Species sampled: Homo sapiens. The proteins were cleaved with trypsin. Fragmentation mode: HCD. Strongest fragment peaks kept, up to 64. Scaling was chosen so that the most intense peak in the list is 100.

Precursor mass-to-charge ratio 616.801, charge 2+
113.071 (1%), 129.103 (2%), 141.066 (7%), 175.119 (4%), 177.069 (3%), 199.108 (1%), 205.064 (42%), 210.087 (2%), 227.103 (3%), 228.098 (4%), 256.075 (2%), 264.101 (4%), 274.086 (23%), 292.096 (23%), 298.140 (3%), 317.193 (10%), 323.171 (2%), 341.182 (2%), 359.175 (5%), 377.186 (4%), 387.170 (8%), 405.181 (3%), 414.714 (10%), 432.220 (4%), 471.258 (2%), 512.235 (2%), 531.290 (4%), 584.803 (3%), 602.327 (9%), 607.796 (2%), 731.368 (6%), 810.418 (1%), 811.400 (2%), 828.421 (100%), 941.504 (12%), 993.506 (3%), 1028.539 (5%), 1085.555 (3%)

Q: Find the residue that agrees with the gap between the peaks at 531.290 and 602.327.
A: The two peaks differ by 71.037; this matches alanine (A), residue mass 71.037.

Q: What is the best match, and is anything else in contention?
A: M[Oxidation]GSLPEAVDAAR [0.99]

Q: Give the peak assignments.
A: 828.421: y8 | 205.064: b2 | 292.096: b3 | 274.086: b3-H2O | 941.504: y9 | 317.193: y3 | 414.714: y8^2+ | 602.327: y6 | 387.170: b4-H2O | 141.066: b2-CH4SO | 731.368: y7 | 1028.539: y10 | 175.119: y1 | 531.290: y5 | 377.186: a4 | 264.101: a3 | 228.098: b3-CH4SO | 432.220: y4 | 298.140: int PEA | 227.103: int PE | 1085.555: y11 | 177.069: a2 | 405.181: b4 | 584.803: precursor-CH4SO^2+ | 811.400: y8-NH3 | 341.182: b4-CH4SO | 607.796: precursor-H2O^2+ | 512.235: int PEAVD | 471.258: y9^2+ | 199.108: int PE-CO | 810.418: y8-H2O